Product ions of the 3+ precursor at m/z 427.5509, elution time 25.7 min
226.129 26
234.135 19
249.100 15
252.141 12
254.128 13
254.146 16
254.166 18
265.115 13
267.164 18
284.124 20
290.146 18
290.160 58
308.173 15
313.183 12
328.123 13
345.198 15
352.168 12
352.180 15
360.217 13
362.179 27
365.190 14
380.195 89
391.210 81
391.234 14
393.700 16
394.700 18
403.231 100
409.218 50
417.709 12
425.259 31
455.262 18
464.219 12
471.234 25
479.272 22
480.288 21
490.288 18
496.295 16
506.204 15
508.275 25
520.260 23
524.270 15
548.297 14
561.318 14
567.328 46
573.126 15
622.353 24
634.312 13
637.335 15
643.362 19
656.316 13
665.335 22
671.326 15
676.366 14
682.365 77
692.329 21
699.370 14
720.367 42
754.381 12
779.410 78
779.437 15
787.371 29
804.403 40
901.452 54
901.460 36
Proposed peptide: IEHPQSWIDR, 0.98
Mods: none; Chemical formula: C57H85N17O17; Calculated monoisotopic mass: 1279.6309 Da; Precursor mass error: -0.0 ppm; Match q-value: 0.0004; Source protein: FAD-dependent dehydrogenase (CCNA_01490, A0A0H3C7H0); Protein positions: 297-306; Observed mass: 1279.631 Da
Annotation: 290.146 [y2] | 362.179 [b3-H2O] | 380.195 [b3] | 393.700 [y6-H2O^2] | 403.231 [y3] | 692.329 [b6] | 787.371 [y6-NH3] | 804.403 [y6] | 901.452 [y7]

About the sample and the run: organism=Caulobacter vibrioides NA1000. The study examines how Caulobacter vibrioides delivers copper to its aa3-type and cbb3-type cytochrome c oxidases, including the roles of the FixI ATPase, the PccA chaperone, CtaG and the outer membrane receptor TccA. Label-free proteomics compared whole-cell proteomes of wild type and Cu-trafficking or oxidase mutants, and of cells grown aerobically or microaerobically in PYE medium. Sample details: strain: NA1000; material: whole cells. Digestion was done with trypsin. Data acquired on timsTOF Pro.